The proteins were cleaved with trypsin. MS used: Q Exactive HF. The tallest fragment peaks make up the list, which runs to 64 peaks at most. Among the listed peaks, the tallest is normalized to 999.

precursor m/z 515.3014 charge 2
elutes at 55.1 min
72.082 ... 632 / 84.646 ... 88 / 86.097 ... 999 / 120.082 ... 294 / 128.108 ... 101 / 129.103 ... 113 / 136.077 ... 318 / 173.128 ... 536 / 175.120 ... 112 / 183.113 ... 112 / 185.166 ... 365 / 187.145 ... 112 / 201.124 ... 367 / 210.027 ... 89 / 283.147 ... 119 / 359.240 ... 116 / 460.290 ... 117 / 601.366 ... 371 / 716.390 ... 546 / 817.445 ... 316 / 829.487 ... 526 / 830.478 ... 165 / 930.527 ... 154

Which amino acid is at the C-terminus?
Arginine (R)

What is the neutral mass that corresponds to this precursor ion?
By the relation M = (m/z − 1.00728) × 2, M is 1028.588 Da.

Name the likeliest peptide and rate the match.
* VTLDELLAR [firm]

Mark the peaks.
ion	m/z
y(1)	175.120
y(3)	359.240
y(5)	601.366
y(6)	716.390
y(7)	829.487
y(8)	930.527
b(2)	201.124
b(2)-18	183.113
a(2)	173.128
immonium V	72.082
immonium L/I	86.097

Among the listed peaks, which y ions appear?
y1, y3, y5, y6, y7 and y8.

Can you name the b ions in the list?
b2.

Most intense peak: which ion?
Peak m/z 86.097 -> immonium L/I: the immonium ion of leucine or isoleucine.

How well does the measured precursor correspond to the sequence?
The computed m/z is 515.3006; the error is therefore +1.6 ppm.